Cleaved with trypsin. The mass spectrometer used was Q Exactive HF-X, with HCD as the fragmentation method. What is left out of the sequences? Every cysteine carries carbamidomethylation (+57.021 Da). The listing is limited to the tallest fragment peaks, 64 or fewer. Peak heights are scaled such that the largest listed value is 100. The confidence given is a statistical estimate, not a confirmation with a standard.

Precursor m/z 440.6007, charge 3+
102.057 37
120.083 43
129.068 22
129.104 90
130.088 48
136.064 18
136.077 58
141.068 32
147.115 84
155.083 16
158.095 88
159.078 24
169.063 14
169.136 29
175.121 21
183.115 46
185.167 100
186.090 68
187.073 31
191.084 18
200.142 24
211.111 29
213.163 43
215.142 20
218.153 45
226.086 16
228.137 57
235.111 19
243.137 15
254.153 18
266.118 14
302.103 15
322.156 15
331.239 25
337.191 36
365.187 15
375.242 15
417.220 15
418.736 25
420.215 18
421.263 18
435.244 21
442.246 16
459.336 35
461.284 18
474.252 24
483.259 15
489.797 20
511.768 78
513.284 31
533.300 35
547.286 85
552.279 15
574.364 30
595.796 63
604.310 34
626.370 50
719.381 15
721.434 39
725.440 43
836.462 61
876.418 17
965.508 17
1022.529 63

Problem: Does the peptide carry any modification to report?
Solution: No reportable modification.

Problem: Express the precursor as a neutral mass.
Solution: 1318.780 Da = 3 × (m/z − 1.00728).

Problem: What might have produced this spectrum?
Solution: VLEGPVVIAHASK 0.99

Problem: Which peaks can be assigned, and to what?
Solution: 185.17 [a2]; 129.10 [y1-H2O]; 147.12 [y1]; 626.37 [y6]; 130.09 [y1-NH3]; 213.16 [b2]; 725.44 [y7]; 102.06 [imm(E)]; 513.28 [y5]; 489.80 [y10^2+]; 421.26 [internal VIAH]; 461.28 [y9^2+]; 254.15 [internal GPV]; 442.25 [y4]
Probable second peptide in the scan: INAGEDFDKLAK/3 at m/z 440.90, with 218.15 [y2]; 228.14 [b2]; 331.24 [y3]; 459.34 [y4]; 574.36 [y5]; 721.43 [y6]; 836.46 [y7]; 965.51 [y8]; 1022.53 [y9]